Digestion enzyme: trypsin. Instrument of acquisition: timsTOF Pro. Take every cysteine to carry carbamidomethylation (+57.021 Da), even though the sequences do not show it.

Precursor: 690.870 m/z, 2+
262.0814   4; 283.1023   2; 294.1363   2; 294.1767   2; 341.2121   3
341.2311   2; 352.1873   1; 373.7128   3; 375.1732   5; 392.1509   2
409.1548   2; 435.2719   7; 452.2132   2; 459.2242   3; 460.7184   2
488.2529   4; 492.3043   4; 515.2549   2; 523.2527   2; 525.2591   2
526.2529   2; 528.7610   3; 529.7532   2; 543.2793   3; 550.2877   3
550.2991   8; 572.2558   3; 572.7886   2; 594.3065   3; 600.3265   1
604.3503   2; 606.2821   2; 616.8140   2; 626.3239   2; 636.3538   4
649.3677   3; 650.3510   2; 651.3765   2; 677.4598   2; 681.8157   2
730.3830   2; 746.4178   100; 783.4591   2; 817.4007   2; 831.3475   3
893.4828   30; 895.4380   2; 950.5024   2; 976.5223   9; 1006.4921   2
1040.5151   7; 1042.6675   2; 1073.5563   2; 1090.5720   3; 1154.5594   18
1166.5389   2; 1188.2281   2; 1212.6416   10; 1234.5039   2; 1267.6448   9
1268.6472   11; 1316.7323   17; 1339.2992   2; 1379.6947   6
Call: LLNM[+15.9949]FPVDFLR
Reliability: toss-up
Runners-up: LLNM[+15.9949]FPVDFIR, toss-up
Observed mass: 1379.725 Da
Fragment annotation for the first candidate:
ion	m/z
b3	341.2121
y6²⁺	373.7128
NM[+15.9949]F internal	409.1548
y3	435.2719
FPVD internal	459.2242
b4	488.2529
y4	550.2991
y5	649.3677
y6	746.4178
y7	893.4828
y8-CH4SO	976.5223
y8	1040.5151
y9-CH4SO	1090.5720
y9	1154.5594
y10	1267.6448
y10 iso1	1268.6472